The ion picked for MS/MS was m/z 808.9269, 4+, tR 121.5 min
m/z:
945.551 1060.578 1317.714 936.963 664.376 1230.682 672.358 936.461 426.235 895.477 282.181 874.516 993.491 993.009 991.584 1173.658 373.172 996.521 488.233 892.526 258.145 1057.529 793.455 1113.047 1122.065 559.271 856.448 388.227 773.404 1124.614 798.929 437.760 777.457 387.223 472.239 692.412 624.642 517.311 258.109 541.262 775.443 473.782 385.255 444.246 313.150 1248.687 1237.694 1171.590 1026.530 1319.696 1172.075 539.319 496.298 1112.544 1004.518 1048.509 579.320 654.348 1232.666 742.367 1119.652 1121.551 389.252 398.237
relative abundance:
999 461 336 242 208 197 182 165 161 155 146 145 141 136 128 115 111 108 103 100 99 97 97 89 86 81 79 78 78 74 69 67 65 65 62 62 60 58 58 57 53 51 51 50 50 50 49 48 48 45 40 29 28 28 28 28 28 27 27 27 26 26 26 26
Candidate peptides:
  [+57.0215]-VTLAHLTVVQELC[+57.0215]DMDLLKTPEHFPIR (confidence 0.50)
  VTLAH[+57.0215]LTVVQELC[+57.0215]DMDLLKTPEHFPIR (confidence 0.10)
  anything else (confidence 0.40)
Positional isomers that this scan does not fully resolve.
Ions assigned, assuming the first:
b2: 258.145
y3: 385.255
b7-H2O^2: 388.227
b8-H2O^2: 437.760
b9^2: 496.298
b5: 579.320
y15^3: 624.642
b6: 692.412
b7-H2O: 775.443
b7: 793.455
y13^2: 798.929
y14^2: 856.448
b8-H2O: 874.516
b8: 892.526
y7: 895.477
y15^2: 936.461
y15^2 iso1: 936.963
b9: 991.584
y16^2: 993.009
y8: 996.521
y17-H2O^2: 1048.509
y17^2: 1057.529
y18-H2O^2: 1112.544
y18-NH3^2: 1113.047
b10: 1119.652
y18^2: 1121.551
y9: 1124.614
b11-H2O: 1230.682
y10: 1237.694
b11: 1248.687

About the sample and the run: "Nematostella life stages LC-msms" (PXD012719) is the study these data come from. The sample originates from Nematostella vectensis. The proteins were cleaved with trypsin. Instrument and fragmentation method: Q Exactive, HCD.